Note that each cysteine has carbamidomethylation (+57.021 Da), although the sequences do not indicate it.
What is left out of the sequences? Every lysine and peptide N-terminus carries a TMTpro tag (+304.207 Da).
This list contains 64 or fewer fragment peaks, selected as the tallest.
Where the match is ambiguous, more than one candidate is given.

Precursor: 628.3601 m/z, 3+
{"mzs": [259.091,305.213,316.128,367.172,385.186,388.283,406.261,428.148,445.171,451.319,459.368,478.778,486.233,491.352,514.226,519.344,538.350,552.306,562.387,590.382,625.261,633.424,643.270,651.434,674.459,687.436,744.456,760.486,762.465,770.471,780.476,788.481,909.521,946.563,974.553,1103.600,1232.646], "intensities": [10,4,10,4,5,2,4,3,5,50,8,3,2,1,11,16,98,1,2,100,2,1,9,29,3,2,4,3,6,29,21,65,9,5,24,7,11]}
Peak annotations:
| m/z | ion |
|---|---|
| 451.319 | y1 |
| 538.350 | y2 |
| 651.434 | y3 |
| 780.476 | y4 |
| 909.521 | y5 |
| 406.261 | b1 |
| 519.344 | b2 |
| 590.382 | b3 |
| 687.436 | b4 |
| 788.481 | b5 |
| 974.553 | b6 |
| 1103.600 | b7 |
| 1232.646 | b8 |
| 633.424 | y3-H2O |
| 762.465 | y4-H2O |
| 770.471 | b5-H2O |
| 491.352 | a2 |
| 562.387 | a3 |
| 760.486 | a5 |
| 946.563 | a6 |
| 259.091 | int(EE) |
| 316.128 | int(WE) |
| 385.186 | int(PTW) |
| 445.171 | int(WEE) |
| 514.226 | int(PTWE) |
| 643.270 | int(PTWEE) |
| 305.213 | tag ion |
Ranked matches: {"TLAPTWEELSK": "fairly confident, 90%"}
Elemental formula: C74[13C]14H141N15[15N]4O25
Error: -6.0 ppm
Protein: Thioredoxin domain-containing protein 5 (TXNDC5, Q8NBS9)
Organism: Homo sapiens
Observed mass: 1882.058 Da

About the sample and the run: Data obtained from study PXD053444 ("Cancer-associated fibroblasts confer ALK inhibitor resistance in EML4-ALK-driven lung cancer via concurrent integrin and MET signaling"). This sample is of Homo sapiens origin. The study asks how cancer-associated fibroblasts make EML4-ALK-driven non-small cell lung cancer cells resistant to ALK kinase inhibitors. Cell-type-specific labelling with amino acid precursors (CTAP) was combined with TMTpro 16-plex expression proteomics to compare cancer cells in monoculture and in coculture with fibroblasts, treated with vehicle (DMSO) or an ALK inhibitor, with 4 replicates each. All runs here are high-pH fractions of one multiplexed pool. Conditions of this sample: run type: fraction series; extract: whole proteome (no phospho-enrichment); tmt channels: vehicle (DMSO) or ALK inhibitor (AL1), monoculture or coculture with fibroblasts, 4 replicates each; fraction: 17. Digestion protease: trypsin. The instrument in this experiment was Q Exactive.